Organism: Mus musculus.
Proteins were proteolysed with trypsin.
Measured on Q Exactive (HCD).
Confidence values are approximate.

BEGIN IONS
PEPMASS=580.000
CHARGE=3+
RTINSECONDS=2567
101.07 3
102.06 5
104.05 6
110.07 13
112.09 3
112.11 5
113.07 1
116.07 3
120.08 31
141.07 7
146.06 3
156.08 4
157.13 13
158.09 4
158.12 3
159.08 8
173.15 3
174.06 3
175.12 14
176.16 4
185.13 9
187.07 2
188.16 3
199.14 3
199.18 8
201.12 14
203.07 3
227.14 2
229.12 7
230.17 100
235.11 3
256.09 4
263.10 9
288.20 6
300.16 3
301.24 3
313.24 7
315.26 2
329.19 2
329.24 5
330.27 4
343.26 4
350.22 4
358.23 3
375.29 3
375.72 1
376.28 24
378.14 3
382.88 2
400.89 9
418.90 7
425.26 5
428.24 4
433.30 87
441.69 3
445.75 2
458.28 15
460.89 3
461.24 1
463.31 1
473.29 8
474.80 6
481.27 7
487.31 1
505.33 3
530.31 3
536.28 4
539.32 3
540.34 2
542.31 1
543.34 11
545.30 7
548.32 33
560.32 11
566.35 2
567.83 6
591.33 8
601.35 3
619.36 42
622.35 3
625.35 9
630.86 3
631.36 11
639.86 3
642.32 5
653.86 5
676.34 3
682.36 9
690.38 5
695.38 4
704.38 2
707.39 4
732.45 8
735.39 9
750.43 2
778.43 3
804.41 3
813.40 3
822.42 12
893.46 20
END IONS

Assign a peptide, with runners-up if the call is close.
1. ASDK[+229.1629]FDIIADGK[+229.1629], 99%

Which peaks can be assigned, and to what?
y1 376.28, y2 433.30, y3 548.32, y4 619.36, y5 732.45, b2 159.08, b4 631.36, b5 778.43, b6 893.46, y3-H2O 530.31, y4-H2O 601.35, b2-H2O 141.07, b3-H2O 256.09, a5 750.43, internal IAD 300.16, internal SDK[+229.1629]-H2O 542.31, internal SDK[+229.1629] 560.32, internal SDK[+229.1629]F 707.39, internal DK[+229.1629]FD 735.39, immonium F 120.08, cleaved tag 230.17

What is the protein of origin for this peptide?
Titin (Ttn, A2ASS6), residues 13315 to 13326.

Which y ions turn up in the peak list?
y1, y2, y3, y4 and y5.

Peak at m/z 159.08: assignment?
m/z 159.08 is identified as b2, representing the first 2 residues (AS), charge 1+.

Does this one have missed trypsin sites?
Missed sites: 1, after K4.